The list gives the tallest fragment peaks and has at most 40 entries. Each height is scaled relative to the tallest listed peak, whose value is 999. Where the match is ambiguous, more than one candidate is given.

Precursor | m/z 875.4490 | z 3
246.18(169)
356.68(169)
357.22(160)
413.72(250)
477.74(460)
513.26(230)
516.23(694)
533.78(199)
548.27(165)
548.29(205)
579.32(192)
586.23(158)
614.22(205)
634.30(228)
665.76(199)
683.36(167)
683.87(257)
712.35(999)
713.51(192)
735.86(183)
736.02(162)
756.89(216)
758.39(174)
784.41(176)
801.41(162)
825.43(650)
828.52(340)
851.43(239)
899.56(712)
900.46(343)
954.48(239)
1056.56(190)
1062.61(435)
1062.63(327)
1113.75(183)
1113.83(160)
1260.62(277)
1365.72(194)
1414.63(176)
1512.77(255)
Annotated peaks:
| m/z | ion |
|---|---|
| 246.18 | y2 |
| 516.23 | b4 |
| 683.36 | y12^2+ |
| 683.87 | y12^2+ isotope |
| 712.35 | b6 |
| 756.89 | y13^2+ |
| 825.43 | b7 |
| 828.52 | y7 |
| 899.56 | y8 |
| 900.46 | y16^2+ |
| 954.48 | b8 |
| 1062.63 | y9 |
| 1365.72 | y12 |
| 1414.63 | b13-NH3 |
| 1512.77 | y13 |
Putative peptide: NQLC(cam)PVIEASFN(deam)GMYADLLQLVK (prob. 85%)
PTMs: carbamidomethylation on C4 and deamidation on N12
Matched intensity: 52%
Bond coverage: 10 of 22
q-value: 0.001
Organism: Homo sapiens

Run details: The study's record names Homo sapiens and Sus scrofa domesticus. Experimental condition: material: bioengineered gastric mucus (organoid air-liquid interface monolayer); strain: gastric organoid. Enzyme: trypsin. For these measurements the instrument was Bruker Daltonics timsTOF series.